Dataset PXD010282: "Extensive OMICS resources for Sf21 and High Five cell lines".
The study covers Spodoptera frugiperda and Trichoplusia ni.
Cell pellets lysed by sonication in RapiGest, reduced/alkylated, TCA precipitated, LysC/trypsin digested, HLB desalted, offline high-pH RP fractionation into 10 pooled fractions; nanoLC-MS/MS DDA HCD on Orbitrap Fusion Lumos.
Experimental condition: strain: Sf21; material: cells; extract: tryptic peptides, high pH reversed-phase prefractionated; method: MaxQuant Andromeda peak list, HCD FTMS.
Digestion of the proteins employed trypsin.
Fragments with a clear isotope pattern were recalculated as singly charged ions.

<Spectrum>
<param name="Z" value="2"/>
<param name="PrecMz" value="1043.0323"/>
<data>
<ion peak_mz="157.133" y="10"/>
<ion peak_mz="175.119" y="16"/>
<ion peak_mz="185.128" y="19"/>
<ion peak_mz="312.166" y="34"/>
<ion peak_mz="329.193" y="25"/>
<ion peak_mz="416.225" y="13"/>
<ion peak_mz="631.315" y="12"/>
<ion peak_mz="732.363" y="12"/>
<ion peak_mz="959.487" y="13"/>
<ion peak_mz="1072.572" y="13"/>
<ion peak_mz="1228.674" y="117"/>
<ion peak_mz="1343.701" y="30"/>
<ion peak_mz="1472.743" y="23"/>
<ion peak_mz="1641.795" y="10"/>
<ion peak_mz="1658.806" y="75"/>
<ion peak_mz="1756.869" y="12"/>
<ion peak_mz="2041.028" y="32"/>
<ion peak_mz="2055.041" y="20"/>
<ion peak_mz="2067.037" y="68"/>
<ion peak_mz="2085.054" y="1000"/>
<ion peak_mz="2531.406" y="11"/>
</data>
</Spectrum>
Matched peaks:
- a2, 157.133
- y1, 175.119
- b2, 185.128
- y3-NH3, 312.166
- y3, 329.193
- y4, 416.225
- y6, 631.315
- y7, 732.363
- y9, 959.487
- y10, 1072.572
- y11, 1228.674
- y12, 1343.701
- y13, 1472.743
- y15-NH3, 1641.795
- y15, 1658.806
- b16, 1756.869
- prec, 2085.054
Assignment: ALLEGEEDRLNLTSQSPGR
ID confidence: 99%
Also possible: n/a
PTMs: none
Monoisotopic mass: 2084.0498 Da
Error: +0.1 ppm
Precursor neutral mass: 2084.050 Da